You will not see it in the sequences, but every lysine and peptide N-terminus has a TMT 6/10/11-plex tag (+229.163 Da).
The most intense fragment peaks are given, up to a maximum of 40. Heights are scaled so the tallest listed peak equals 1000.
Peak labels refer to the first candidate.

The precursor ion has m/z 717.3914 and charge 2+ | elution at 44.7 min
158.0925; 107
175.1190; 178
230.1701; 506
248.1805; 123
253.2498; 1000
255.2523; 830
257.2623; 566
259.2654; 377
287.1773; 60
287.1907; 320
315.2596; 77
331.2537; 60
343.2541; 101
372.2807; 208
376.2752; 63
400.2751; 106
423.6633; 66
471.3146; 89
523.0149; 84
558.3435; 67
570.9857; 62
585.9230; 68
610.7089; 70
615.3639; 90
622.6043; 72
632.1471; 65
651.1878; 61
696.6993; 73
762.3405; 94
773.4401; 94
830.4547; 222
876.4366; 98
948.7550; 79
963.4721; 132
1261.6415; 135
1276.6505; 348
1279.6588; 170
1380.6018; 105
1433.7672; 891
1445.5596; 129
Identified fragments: 175.12 = y1, 876.44 = y10, 963.47 = y11, 287.19 = b1, 400.28 = b2, 471.31 = b3, 558.34 = b4, 615.36 = b5, 773.44 = b7, 830.45 = b8, 158.09 = y1-NH3, 372.28 = a2, 1433.77 = p, 230.17 = tag ion
Best hit: GLASGASGMAGLGR
Match probability: 99%
Modified residues: only the fixed ones
Monoisotopic mass: 1432.7659 Da
Precursor error: +1.6 ppm
Matched intensity: 39%
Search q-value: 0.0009
Taxon: Pisum sativum
Measured neutral mass: 1432.768 Da

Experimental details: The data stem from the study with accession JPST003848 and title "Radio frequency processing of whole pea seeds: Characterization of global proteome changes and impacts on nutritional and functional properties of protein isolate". The material is from Lathyrus oleraceus subsp. oleraceus. Recorded for this sample: material: seed protein isolate. The enzyme used for digestion was trypsin. These spectra were measured on Q Exactive.